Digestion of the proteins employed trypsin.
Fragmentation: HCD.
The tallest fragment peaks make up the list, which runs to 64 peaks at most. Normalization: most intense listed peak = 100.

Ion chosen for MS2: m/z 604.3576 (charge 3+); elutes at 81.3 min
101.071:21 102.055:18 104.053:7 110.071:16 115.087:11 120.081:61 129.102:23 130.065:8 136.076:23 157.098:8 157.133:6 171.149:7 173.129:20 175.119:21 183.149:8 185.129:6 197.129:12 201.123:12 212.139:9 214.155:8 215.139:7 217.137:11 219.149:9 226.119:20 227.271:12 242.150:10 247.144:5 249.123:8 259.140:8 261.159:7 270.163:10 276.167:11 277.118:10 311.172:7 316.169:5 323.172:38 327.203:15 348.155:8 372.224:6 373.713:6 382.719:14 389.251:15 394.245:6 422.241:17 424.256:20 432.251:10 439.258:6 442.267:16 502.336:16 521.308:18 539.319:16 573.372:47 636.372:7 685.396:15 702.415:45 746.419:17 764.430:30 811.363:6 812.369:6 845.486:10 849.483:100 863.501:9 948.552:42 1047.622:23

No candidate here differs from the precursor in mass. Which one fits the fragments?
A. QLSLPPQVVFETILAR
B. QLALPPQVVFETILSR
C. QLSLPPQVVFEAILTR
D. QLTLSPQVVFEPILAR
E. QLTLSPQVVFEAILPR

Answer: C
Matched b and y ions by option: 13 for A, 2 for B, 16 for C, 3 for D and 3 for E.

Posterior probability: 0.90
Peak assignments:
y1	175.119
y2	276.167
y3	389.251
y4	502.336
y5	573.372
y6	702.415
y7	849.483
y8	948.552
y9	1047.622
y12(2+)	685.396
b2	242.150
b4	442.267
b5	539.319
b6	636.372
b7	764.430
b8	863.501
y2-17	259.140
y3-17	372.224
b3-18	311.172
b4-18	424.256
b5-18	521.308
b7-18	746.419
b8-18	845.486
a1	101.071
a2	214.155
int AI-28	157.133
int LS-28	173.129
int AI	185.129
int LT-18	197.129
int LS	201.123
int LT	215.139
int VF-28	219.149
int PQ	226.119
int VF	247.144
int FE-28	249.123
int FE	277.118
int PPQ	323.172
int QVV	327.203
int FEA	348.155
int PPQV	422.241
imm E	102.055
imm F	120.081